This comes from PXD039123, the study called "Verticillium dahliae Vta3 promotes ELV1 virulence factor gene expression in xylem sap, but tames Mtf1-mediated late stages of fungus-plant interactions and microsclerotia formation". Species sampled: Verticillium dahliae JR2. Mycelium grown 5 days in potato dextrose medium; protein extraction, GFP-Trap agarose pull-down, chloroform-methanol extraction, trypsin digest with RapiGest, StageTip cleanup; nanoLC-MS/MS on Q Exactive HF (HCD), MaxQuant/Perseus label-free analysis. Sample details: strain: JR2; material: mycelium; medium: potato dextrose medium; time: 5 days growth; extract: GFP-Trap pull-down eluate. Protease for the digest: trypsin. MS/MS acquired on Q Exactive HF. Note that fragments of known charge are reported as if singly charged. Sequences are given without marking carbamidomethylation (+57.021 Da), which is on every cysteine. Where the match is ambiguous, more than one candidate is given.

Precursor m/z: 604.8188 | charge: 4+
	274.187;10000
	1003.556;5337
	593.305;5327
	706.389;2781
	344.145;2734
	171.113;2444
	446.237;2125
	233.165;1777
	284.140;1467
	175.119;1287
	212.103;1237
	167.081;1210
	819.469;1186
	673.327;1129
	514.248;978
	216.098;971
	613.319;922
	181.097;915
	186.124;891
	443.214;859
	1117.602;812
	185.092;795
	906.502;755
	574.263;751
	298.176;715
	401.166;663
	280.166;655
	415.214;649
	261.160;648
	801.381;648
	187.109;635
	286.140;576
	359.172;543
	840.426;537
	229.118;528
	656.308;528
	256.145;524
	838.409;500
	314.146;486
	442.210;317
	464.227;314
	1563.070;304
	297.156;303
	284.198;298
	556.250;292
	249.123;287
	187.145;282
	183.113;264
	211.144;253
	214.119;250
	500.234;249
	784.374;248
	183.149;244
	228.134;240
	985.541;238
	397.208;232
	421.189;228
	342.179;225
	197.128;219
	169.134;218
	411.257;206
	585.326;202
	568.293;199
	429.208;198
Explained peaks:
167.081 int. PS-H2O
169.134 int. VP-CO
171.113 b2
175.119 y1
185.092 int. PS
186.124 int. NV-CO
197.128 int. VP
212.103 int. PN
214.119 int. NV
216.098 int. TN
228.134 int. VQ
229.118 int. LD
233.165 int. LF-CO
249.123 int. FT
261.160 int. LF
274.187 y2
280.166 int. PSL-H2O
284.198 b3
297.156 y5 2+
298.176 int. PSL
342.179 int. NVQ
344.145 int. LDD
359.172 int. PNF
411.257 int. PSLL
429.208 y4-NH3
443.214 int. VLDD
446.237 y4
514.248 b5
574.263 int. PNFTN
585.326 a6
593.305 y5
613.319 b6
673.327 int. PNFTNV
706.389 y6
819.469 y7
906.502 y8
985.541 y9-H2O
1003.556 y9
Candidate: AVLDDVPNFTNVQPSLLFGDVR
ID confidence: confident
Elemental formula: C109H170N28O34; Monoisotopic mass: 2415.2434 Da; Share of listed intensity explained: 81%; Bonds covered: 12 of 21; Precursor neutral mass: 2415.246 Da